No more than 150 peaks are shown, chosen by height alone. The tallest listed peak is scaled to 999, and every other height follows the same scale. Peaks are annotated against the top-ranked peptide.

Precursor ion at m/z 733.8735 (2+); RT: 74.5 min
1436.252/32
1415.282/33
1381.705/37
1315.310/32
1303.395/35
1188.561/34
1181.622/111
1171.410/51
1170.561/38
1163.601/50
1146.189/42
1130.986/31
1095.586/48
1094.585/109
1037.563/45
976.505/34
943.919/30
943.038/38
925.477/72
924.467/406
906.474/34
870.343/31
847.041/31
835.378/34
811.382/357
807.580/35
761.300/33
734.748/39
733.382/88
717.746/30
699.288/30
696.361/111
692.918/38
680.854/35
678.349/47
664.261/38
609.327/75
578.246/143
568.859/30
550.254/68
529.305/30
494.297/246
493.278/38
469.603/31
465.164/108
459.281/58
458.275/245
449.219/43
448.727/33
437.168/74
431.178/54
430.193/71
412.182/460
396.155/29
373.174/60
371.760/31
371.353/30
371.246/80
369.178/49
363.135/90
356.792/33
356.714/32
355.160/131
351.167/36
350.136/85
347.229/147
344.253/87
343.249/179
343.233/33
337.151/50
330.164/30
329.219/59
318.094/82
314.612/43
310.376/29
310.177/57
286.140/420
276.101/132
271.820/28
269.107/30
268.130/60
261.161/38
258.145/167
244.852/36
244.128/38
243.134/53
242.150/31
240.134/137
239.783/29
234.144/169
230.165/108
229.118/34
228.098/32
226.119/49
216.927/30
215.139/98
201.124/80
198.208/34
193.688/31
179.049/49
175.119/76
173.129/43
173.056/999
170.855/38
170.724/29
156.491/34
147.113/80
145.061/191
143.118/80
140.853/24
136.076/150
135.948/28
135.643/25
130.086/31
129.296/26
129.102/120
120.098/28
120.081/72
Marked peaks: 120.081 -> immonium F, 129.102 -> y1-H2O, 130.086 -> y1-NH3, 145.061 -> a1, 147.113 -> y1, 173.056 -> b1, 173.129 -> LS-CO internal, 201.124 -> LS internal, 229.118 -> ID internal, 234.144 -> y2, 258.145 -> a2, 261.161 -> FL internal, 268.130 -> b2-H2O, 286.140 -> b2, 318.094 -> DSD internal, 329.219 -> y3-H2O, 347.229 -> y3, 350.136 -> SDF internal, 355.160 -> b3-H2O, 373.174 -> b3, 412.182 -> b4-H2O, 430.193 -> b4, 431.178 -> IDSD internal, 465.164 -> DSDF internal, 494.297 -> y4, 609.327 -> y5, 678.349 -> y6-H2O, 696.361 -> y6, 811.382 -> y7, 924.467 -> y8, 925.477 -> y8 13C, 1037.563 -> y9, 1094.585 -> y10, 1095.586 -> y10 13C, 1163.601 -> y11-H2O, 1181.622 -> y11
Top hit: [Carbamyl]-ELSGIIDSDFLSK, 99%
Backbone bonds with an ion: 12 of 12; Protein's organism: Homo sapiens; Residues whose order the peaks leave open: none

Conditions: The sample under study is from Homo sapiens. Recorded for this sample: clinical group: histologically normal; time: adult; material: monocytes; extract: basic reversed-phase peptide fractionation; method: basic reversed-phase fractionation, LTQ Orbitrap Elite; fraction: 14. Fragmentation was done with HCD.